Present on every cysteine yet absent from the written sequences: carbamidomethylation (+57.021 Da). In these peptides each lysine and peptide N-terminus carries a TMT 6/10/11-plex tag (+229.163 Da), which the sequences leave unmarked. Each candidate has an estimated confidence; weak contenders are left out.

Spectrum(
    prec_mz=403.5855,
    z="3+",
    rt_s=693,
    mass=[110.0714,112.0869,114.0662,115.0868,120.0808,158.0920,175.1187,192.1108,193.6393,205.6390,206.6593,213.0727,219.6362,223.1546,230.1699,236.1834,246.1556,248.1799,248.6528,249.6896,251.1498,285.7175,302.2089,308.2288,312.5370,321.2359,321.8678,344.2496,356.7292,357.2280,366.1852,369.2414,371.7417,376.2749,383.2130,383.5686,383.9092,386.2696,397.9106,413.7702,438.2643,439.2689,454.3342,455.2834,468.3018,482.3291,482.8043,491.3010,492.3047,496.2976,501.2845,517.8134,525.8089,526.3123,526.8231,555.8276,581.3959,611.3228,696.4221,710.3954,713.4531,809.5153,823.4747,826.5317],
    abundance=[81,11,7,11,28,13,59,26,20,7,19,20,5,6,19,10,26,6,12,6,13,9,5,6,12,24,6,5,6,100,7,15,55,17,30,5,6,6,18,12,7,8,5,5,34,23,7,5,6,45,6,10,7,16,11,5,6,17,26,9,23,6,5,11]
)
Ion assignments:
m/z 175.1187: y1 +R
m/z 246.1556: y2 +A
m/z 383.2130: y3 +H
m/z 192.1108: y3++
m/z 496.2976: y4 +L
m/z 248.6528: y4++
m/z 611.3228: y5 +D
m/z 710.3954: y6 +V
m/z 823.4747: y7 +I
m/z 386.2696: b1 +R
m/z 193.6393: b1++
m/z 713.4531: b4 +IVD
m/z 357.2280: b4++
m/z 826.5317: b5 +L
m/z 413.7702: b5++
m/z 517.8134: b7++ +HA
m/z 158.0920: y1-NH3
m/z 366.1852: y3-NH3
m/z 482.3291: b2-NH3
m/z 581.3959: b3-NH3
m/z 696.4221: b4-NH3
m/z 809.5153: b5-NH3
m/z 397.9106: p-NH3+++
m/z 223.1546: int. LH-CO
m/z 251.1498: int. LH
m/z 110.0714: immonium H
m/z 112.0869: immonium R-NH3
m/z 230.1699: tag ion
Shortlist:
- RIVDLHAR	99%
Modifications: only the fixed ones
Matched intensity: 61%
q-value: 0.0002
Precursor neutral mass: 1207.735 Da

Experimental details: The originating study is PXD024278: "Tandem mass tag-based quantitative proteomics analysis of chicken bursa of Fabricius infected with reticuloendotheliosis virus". The sample originates from Gallus gallus. The study examines how reticuloendotheliosis virus infection changes the proteome of the chicken bursa of Fabricius over time. Uninfected control chickens were compared with chickens 7, 14, 21 and 28 days after intraperitoneal infection, three chickens per group, using TMT labelling with all groups pooled in each multiplexed set. Bursa ground in liquid nitrogen, TCA/acetone precipitation, SDS lysis, trypsin digestion, TMT labelling and pooling, high-pH reversed-phase fractionation into 6 fractions; nanoLC (EASY-nLC 1000) Q Exactive Plus DDA. Recorded for this sample: strain: specific-pathogen-free chicken; material: bursa of Fabricius; fraction: 5. Enzyme: trypsin. The peptide ions were fragmented by HCD; the mass spectrometer was Q Exactive Plus.